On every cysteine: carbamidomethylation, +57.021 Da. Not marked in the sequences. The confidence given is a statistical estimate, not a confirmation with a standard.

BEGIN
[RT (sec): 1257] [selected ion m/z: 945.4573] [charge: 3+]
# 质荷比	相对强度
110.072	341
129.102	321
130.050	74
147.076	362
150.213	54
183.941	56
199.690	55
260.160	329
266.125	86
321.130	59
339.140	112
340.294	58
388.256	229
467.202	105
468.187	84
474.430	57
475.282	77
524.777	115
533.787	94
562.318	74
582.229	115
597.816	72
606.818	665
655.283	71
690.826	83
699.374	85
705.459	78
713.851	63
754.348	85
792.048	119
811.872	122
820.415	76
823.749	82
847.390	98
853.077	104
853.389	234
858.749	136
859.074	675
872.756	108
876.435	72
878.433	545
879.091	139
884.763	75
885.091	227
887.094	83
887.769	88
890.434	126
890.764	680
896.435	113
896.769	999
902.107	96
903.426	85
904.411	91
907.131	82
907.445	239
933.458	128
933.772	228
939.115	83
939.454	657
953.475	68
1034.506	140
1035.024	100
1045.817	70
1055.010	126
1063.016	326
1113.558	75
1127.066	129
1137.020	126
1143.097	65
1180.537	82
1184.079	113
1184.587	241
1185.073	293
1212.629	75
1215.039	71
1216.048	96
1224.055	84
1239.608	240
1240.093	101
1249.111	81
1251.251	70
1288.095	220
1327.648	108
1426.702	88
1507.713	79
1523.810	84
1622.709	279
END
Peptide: NSHQN(deam)KGHYQNVVDVREEHSSKLQ, very likely; or NSHQ(deam)NKGHYQNVVDVREEHSSKLQ, long shot
Modified residues: deamidation on N5
Formula: C118H184N40O42
Bonds covered: 21 of 23
Taxon: Homo sapiens
Observed mass: 2833.350 Da
Order not shown by the fragments: Y9-Q10
Labelled peaks, taking the likeliest candidate: 110.072 immonium H, 130.050 y1-17, 147.076 y1, 260.160 y2, 266.125 internal HQ, 321.130 b3-18, 339.140 b3, 388.256 y3, 467.202 b4, 475.282 y4, 562.318 y5, 582.229 b5, 597.816 y10-18(2+), 606.818 y10(2+), 655.283 b11(2+), 699.374 y6, 754.348 b13(2+), 811.872 b14(2+), 820.415 y14(2+), 878.433 y22(3+), 904.411 b8, 907.445 y23(3+), 939.454 b16(2+), 1034.506 y17(2+), 1063.016 y18(2+), 1113.558 y9, 1127.066 y19(2+), 1137.020 b19(2+), 1180.537 b20(2+), 1184.587 y20(2+), 1212.629 y10, 1215.039 b21-18(2+), 1224.055 b21(2+), 1239.608 y21-18(2+), 1240.093 y21-17(2+), 1288.095 b22(2+), 1327.648 y11, 1426.702 y12, 1507.713 b13, 1622.709 b14

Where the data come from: Material from Homo sapiens was analysed. Sample details: material: ejaculated spermatozoa. Fragmentation method: HCD.